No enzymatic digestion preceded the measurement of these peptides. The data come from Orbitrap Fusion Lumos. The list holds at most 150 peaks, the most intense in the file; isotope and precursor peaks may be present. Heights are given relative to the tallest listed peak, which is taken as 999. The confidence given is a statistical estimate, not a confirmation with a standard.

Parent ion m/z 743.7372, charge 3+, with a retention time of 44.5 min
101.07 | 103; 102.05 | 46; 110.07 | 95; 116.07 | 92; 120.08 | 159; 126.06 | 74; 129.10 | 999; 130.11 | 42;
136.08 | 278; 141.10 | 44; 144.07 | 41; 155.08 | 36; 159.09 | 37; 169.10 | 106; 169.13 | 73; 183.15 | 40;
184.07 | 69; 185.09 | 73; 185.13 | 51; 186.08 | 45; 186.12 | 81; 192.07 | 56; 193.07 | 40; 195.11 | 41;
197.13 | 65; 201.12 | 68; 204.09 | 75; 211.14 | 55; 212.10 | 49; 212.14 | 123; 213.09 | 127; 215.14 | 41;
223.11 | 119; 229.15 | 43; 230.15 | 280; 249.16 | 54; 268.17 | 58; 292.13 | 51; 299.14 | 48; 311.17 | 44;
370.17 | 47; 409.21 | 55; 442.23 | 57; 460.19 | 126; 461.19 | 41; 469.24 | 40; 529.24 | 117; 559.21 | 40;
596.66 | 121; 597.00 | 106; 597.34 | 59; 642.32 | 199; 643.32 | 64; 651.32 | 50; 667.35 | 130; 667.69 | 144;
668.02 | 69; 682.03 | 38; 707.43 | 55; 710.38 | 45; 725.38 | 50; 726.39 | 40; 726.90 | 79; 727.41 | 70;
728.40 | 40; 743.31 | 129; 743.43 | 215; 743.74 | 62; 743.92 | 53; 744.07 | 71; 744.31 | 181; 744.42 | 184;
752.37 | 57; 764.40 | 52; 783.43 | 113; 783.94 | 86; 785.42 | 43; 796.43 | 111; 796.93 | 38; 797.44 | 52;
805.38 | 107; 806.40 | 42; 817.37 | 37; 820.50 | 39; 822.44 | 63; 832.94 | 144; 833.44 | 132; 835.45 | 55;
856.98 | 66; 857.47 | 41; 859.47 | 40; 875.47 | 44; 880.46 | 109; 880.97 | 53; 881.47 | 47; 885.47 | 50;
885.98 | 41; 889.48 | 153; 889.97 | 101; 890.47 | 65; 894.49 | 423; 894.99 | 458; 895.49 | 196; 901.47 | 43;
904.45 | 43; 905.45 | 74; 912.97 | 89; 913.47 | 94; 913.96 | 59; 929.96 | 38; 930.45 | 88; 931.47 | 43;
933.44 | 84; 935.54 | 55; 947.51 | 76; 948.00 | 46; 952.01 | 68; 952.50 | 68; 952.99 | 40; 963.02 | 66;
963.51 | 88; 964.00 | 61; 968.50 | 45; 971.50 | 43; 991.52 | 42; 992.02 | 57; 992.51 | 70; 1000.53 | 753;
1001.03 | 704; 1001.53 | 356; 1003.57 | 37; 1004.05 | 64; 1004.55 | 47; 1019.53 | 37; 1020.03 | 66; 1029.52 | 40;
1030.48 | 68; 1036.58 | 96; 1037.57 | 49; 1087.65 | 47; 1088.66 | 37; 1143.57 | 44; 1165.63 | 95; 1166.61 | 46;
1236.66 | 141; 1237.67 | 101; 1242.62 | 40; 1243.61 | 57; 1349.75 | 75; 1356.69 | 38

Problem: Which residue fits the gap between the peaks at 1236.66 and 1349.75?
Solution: Here the gap is 113.09, a match for leucine or isoleucine (L/I) with its residue mass of 113.08.

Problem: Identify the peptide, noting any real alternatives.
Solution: TKPDPVNQLAETLDRSKIFG [confident]

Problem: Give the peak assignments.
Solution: imm Q = 101.07, imm E = 102.05, imm F = 120.08, b2-H2O = 212.14, y2 = 223.11, b2 = 230.15, int. PVN = 311.17, int. PDPV = 409.21, b4 = 442.23, int. PDPVNQ = 651.32, y18(3+) = 667.35, y18(3+) 13C = 667.69, y18(3+) 13C2 = 668.02, y6 = 707.43, y14(2+) = 796.43, y14(2+) 13C = 796.93, y14(2+) 13C2 = 797.44, y7 = 822.44, b8 = 880.46, b8 13C = 881.47, y16-H2O(2+) = 885.47, y16-H2O(2+) 13C = 885.98, y16(2+) = 894.49, y16(2+) 13C = 894.99, y16(2+) 13C2 = 895.49, y8 = 935.54, b17(2+) = 947.51, y17(2+) = 952.01, y17(2+) 13C = 952.50, y18-H2O(2+) = 991.52, y18-NH3(2+) = 992.02, y18(2+) = 1000.53, y18(2+) 13C = 1001.03, y18(2+) 13C2 = 1001.53, b18(2+) = 1004.05, b18(2+) 13C = 1004.55, y9 = 1036.58, y9 13C = 1037.57, y10 = 1165.63, y11 = 1236.66, y11 13C = 1237.67, y12 = 1349.75